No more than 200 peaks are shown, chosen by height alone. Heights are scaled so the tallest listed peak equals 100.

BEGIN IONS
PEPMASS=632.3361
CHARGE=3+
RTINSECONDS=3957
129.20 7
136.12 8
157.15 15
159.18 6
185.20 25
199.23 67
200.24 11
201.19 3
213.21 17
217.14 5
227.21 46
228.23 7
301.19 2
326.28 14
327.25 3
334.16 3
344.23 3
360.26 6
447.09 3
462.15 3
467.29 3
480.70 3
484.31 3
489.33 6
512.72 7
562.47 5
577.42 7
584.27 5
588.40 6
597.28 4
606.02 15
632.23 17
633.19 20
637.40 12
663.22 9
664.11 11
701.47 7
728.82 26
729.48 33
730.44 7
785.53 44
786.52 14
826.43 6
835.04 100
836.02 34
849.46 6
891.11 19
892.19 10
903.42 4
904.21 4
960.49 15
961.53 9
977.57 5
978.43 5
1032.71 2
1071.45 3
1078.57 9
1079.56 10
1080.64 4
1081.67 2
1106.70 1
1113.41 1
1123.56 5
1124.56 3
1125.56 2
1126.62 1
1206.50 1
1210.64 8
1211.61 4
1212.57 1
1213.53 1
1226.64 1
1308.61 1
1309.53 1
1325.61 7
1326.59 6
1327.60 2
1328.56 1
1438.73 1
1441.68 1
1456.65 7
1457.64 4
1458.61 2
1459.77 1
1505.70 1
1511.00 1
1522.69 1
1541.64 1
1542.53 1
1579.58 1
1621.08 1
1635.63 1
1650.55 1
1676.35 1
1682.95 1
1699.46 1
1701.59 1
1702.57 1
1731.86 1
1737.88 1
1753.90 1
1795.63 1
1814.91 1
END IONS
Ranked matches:
1) IIVIMDSYGSDLVERGK (99%)
PTMs: none | Chemical formula: C83H139N21O27S | Calculated mass: 1893.9870 Da | Intensity explained: 54% | Backbone bonds with an ion: 13 of 16 | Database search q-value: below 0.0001 | Order not fixed by the main ion series: R15-K17
Fragment annotation:
- y(1)-H2O, 129.20
- Imm-Y, 136.12
- a(2), 199.23
- b(2), 227.21
- b(3), 326.28
- y(3), 360.26
- y(4), 489.33
- y(10)^2, 562.47
- y(5), 588.40
- y(11)^2, 606.02
- y(12)^2, 663.22
- y(6), 701.47
- y(13)^2, 728.82
- y(14)^2, 785.53
- y(15)^2, 835.04
- y(8), 903.42
- y(9), 960.49
- y(9) 13C, 961.53
- b(10), 1079.56
- b(10) 13C, 1080.64
- y(10), 1123.56
- y(10) 13C, 1124.56
- y(11), 1210.64
- y(11) 13C, 1211.61
- y(12), 1325.61
- y(12) 13C, 1326.59
- y(13), 1456.65
- y(13) 13C, 1457.64

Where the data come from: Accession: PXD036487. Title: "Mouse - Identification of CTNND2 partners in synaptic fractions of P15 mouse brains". Source species: Mus musculus. Experimental condition: strain: Swiss; material: brain synaptic membrane fraction; time: postnatal day 15. Enzyme: trypsin. Tandem mass spectra were obtained on Orbitrap Fusion by means of HCD fragmentation. Fragments were measured at unit resolution, so match them within 0.5 m/z.